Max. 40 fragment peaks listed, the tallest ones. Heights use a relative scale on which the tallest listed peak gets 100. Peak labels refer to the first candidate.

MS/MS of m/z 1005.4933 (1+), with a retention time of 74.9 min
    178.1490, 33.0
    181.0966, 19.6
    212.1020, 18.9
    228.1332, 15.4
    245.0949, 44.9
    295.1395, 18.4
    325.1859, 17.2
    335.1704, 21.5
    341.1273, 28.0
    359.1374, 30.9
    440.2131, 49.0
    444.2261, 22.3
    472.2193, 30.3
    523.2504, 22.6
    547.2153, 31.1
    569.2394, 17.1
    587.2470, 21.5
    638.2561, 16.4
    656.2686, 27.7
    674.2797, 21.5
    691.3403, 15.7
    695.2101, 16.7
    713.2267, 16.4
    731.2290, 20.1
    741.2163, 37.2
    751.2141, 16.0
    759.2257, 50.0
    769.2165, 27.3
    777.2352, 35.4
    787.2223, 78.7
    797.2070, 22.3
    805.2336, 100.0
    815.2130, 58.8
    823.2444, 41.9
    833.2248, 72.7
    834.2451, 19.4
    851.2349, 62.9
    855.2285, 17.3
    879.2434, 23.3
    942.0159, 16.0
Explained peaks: 245.0949 -> b2 +M[+15.9949]P, 359.1374 -> b3 +N, 472.2193 -> b4 +L, 587.2470 -> b5 +D, 674.2797 -> b6 +S, 181.0966 -> b2-CH4SO, 295.1395 -> b3-CH4SO, 523.2504 -> b5-CH4SO, 569.2394 -> b5-H2O, 656.2686 -> b6-H2O, 444.2261 -> a4
Likeliest peptide: M[+15.9949]PNLDSVTL (very strong)
Modified residues: oxidation on M1
Error: +1.2 ppm
Share of listed intensity explained: 22%
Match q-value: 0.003
Protein: Conserved oligomeric Golgi complex subunit 6 (COG6, Q9Y2V7)
Protein positions: 570-578
Species: Homo sapiens
Measured neutral mass: 1004.486 Da
Residues the ladder does not order: M1-P2, V7-L9

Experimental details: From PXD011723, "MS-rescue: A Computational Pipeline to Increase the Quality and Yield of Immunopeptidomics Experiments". The material is from Homo sapiens. Conditions of this sample: strain: Jurkat; material: cells; health: T-cell acute lymphoblastic leukemia; treatment: lysis with Triton X-100; dose: 0.113% (w/v); detergent concentration: high relative to critical micelle concentration; extract: HLA class I immunoprecipitation (W6/32); fraction: pooled odd fractions. Protease digestion: not performed. MS used: Orbitrap Fusion Lumos.